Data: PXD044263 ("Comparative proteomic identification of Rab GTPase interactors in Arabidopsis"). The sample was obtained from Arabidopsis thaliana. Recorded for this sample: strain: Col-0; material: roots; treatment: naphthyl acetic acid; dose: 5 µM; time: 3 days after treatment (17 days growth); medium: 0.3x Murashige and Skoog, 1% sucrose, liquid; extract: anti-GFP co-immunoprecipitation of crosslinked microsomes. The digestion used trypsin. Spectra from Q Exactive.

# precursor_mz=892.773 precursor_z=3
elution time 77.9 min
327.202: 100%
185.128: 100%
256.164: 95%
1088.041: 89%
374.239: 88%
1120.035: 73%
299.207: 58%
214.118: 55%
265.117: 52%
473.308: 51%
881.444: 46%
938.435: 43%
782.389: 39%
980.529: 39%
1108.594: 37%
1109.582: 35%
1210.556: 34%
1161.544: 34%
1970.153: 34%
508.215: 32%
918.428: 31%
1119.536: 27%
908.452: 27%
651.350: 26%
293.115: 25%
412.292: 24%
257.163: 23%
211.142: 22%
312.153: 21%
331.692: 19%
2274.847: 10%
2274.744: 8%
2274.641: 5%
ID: YETDKMVASGQVASTGAVVMNYVQK, 0.90
Mods: none
Formula: C115H186N30O39S2
Theoretical neutral mass: 2675.2935 Da
Explained intensity: 36%
Measured neutral mass: 2675.297 Da
Order not fixed by the main ion series: Y1-E2, T3-A8, S9-Q11, V12-T15, G16-A17, N21-Y22, V23-K25
Peak labels: 327.202 -> internal-GAVV, 374.239 -> y3, 265.117 -> a2, 938.435 -> b8, 782.389 -> y6, 980.529 -> y8, 1108.594 -> y10, 1210.556 -> b11, 651.350 -> y5, 293.115 -> b2, 257.163 -> y2-H2O